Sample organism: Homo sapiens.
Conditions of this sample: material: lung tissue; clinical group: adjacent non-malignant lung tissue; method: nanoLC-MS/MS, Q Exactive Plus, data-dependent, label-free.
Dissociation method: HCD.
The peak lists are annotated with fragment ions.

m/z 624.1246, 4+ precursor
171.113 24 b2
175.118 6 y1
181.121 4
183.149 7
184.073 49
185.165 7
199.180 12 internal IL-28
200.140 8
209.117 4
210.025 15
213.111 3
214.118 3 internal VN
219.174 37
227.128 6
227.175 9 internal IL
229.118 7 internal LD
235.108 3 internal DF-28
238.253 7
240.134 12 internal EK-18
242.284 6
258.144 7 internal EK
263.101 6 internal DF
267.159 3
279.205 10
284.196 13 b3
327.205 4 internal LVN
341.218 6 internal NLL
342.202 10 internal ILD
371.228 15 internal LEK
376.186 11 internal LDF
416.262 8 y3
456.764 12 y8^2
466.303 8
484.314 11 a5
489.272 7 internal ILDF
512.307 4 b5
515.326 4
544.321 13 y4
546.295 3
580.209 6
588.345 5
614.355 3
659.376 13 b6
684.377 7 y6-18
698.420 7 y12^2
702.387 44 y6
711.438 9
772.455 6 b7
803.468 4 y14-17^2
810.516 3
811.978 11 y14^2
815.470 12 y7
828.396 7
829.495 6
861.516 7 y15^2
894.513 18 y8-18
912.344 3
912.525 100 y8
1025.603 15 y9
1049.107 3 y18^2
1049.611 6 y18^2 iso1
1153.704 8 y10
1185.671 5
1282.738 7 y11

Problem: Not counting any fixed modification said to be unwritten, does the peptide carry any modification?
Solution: None to report.

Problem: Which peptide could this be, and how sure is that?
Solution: AVILDFLVNLLEKLPIGTQQIR
Estimated probability: 99%

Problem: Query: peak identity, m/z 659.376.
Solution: The ion b6 accounts for m/z 659.376: the first 6 residues (AVILDF), charge 1+.

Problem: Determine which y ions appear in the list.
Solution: y1, y3, y4, y6, y7, y8, y9, y10, y11, y12, y14, y15 and y18.

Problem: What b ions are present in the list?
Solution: b2, b3, b5, b6 and b7.

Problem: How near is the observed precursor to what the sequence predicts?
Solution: Calculated m/z: 624.1255; error: -1.5 ppm.